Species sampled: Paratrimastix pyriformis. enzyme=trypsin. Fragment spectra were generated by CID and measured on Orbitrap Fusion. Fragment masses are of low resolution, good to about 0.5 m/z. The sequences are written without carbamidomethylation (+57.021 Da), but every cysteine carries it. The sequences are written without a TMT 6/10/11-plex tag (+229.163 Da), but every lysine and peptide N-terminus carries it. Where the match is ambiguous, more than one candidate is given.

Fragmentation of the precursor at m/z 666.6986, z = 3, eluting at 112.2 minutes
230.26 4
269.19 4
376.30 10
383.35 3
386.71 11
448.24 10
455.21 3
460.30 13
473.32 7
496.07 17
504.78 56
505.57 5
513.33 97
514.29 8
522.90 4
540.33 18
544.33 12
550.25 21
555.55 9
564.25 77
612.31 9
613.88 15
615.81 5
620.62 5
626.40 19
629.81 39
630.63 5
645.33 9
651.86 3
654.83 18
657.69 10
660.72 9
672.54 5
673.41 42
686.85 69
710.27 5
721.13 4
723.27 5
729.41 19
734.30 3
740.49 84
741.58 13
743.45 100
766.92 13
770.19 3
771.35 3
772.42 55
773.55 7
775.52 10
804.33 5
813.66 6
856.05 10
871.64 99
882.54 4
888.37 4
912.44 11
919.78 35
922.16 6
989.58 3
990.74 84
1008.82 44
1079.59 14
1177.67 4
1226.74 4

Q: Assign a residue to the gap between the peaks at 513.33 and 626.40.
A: A gap of 113.07 fits leucine or isoleucine (L/I), residue mass 113.08.

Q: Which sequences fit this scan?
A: AATAEVFAHMNIPQIR (0.99)

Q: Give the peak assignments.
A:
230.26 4 unassigned
269.19 4 unassigned
376.30 10 unassigned
383.35 3 unassigned
386.71 11 unassigned
448.24 10 unassigned
455.21 3 unassigned
460.30 13 b7(2+)
473.32 7 b3
496.07 17 b8(2+)
504.78 56 y8(2+)
505.57 5 unassigned
513.33 97 y4
514.29 8 y4 isotope
522.90 4 unassigned
540.33 18 y9(2+)
544.33 12 b4
550.25 21 unassigned
555.55 9 b9-18(2+)
564.25 77 b9(2+)
612.31 9 unassigned
613.88 15 y10(2+)
615.81 5 unassigned
620.62 5 unassigned
626.40 19 y5
629.81 39 b10(2+)
630.63 5 unassigned
645.33 9 a5
651.86 3 unassigned
654.83 18 unassigned
657.69 10 unassigned
660.72 9 precursor-18(3+)
672.54 5 unassigned
673.41 42 b5
686.85 69 b11(2+)
710.27 5 unassigned
721.13 4 unassigned
723.27 5 unassigned
729.41 19 unassigned
734.30 3 unassigned
740.49 84 y6
741.58 13 y6 isotope
743.45 100 b12(2+)
766.92 13 unassigned
770.19 3 unassigned
771.35 3 unassigned
772.42 55 b6
773.55 7 b6 isotope
775.52 10 unassigned
804.33 5 unassigned
813.66 6 unassigned
856.05 10 b14(2+)
871.64 99 y7
882.54 4 unassigned
888.37 4 unassigned
912.44 11 b15(2+)
919.78 35 unassigned
922.16 6 unassigned
989.58 3 unassigned
990.74 84 unassigned
1008.82 44 unassigned
1079.59 14 y9
1177.67 4 unassigned
1226.74 4 y10

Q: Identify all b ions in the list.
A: b3, b4, b5, b6, b7, b8, b9, b10, b11, b12, b14 and b15.